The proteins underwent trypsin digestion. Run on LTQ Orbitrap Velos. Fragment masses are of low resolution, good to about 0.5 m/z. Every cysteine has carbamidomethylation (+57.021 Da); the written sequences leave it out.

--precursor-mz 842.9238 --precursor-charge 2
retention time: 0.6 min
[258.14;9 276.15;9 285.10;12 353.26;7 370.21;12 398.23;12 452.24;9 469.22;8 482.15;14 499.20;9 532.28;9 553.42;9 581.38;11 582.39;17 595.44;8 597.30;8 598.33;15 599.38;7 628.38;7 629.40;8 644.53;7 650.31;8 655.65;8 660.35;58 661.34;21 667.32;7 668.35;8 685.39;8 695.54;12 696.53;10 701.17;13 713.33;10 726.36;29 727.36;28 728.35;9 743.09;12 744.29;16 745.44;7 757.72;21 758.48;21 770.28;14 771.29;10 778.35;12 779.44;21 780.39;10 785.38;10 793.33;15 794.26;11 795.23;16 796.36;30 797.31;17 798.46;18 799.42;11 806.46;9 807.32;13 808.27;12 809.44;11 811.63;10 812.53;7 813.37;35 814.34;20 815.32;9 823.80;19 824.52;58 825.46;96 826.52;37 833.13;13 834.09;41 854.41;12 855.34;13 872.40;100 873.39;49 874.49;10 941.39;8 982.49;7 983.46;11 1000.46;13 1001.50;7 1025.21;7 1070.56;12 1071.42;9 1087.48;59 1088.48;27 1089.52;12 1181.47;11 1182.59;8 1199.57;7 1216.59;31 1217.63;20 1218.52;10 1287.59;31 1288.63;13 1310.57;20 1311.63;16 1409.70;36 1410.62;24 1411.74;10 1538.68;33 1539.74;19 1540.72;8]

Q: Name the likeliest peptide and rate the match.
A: VANLAESQPDREVEK, 0.99

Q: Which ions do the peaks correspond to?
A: 276.15 -> y_2 | 660.35 -> y_5 | 872.40 -> y_7 | 1000.46 -> y_8 | 1087.48 -> y_9 | 1216.59 -> y_10 | 1287.59 -> y_11 | 644.53 -> y_11++ | 793.33 -> y_14++ | 285.10 -> b_3 | 398.23 -> b_4 | 469.22 -> b_5 | 598.33 -> b_6 | 685.39 -> b_7 | 813.37 -> b_8 | 1181.47 -> b_11 | 1310.57 -> b_12 | 1409.70 -> b_13 | 1538.68 -> b_14 | 258.14 -> y_2-H2O | 854.41 -> y_7-H2O | 855.34 -> y_7-NH3 | 982.49 -> y_8-H2O | 983.46 -> y_8-NH3 | 1199.57 -> y_10-NH3 | 452.24 -> b_5-NH3 | 667.32 -> b_7-H2O | 668.35 -> b_7-NH3 | 796.36 -> b_8-NH3 | 370.21 -> a_4 | 834.09 -> prec-H2O++ | 599.38 -> b_6 M+1 | 661.34 -> y_5 M+1 | 797.31 -> b_8-NH3 M+1 | 814.34 -> b_8 M+1 | 873.39 -> y_7 M+1 | 1001.50 -> y_8 M+1 | 1088.48 -> y_9 M+1 | 1182.59 -> b_11 M+1 | 1217.63 -> y_10 M+1 | 1288.63 -> y_11 M+1 | 1311.63 -> b_12 M+1 | 1410.62 -> b_13 M+1 | 1539.74 -> b_14 M+1

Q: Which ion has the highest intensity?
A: Ion: y_7. m/z: 872.40. Corresponds to the last 7 residues (PDREVEK), charge 1+.